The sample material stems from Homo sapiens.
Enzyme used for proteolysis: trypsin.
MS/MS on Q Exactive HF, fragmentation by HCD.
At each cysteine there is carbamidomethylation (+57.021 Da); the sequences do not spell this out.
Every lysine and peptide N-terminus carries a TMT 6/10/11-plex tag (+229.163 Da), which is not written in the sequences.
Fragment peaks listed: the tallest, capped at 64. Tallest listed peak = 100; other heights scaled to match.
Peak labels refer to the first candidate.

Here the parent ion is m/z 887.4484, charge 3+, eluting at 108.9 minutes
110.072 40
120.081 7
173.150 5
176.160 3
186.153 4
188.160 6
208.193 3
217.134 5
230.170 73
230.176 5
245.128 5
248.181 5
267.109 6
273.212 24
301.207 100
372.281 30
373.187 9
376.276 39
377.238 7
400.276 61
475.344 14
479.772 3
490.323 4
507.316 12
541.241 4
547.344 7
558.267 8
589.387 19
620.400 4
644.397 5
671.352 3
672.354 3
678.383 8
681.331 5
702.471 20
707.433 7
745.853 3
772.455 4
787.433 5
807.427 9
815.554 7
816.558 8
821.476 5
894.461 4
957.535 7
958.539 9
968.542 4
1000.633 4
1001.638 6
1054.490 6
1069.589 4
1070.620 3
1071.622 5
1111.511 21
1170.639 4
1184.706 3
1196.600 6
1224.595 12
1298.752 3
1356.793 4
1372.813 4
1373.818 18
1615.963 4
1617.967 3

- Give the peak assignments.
  110.072 imm H
120.081 imm F
230.170 tag ion
376.276 y1+
377.238 b1+
490.323 b2+
507.316 y2+
547.344 b3+
620.400 y3+
678.383 b4+
681.331 b10++
707.433 y4+
745.853 b11++
807.427 b5+
821.476 y5+
894.461 b6+
968.542 y6+
1054.490 b7+
1069.589 y7+
1111.511 b8+
1170.639 y8+
1196.600 a9+
1224.595 b9+

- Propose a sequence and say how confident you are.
  FLGMESCGIHETTFNSIMK (very high, 99%)

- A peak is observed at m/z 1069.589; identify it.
  At m/z 1069.589: y7+, corresponding to the last 7 residues (TFNSIMK), charge 1+.

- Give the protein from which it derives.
  Actin, cytoplasmic 2 (ACTG1, P63261), residues 266 to 284; the same sequence is also encoded elsewhere (other genes: 5).

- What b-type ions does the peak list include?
  b1, b2, b3, b4, b5, b6, b7, b8, b9, b10 and b11.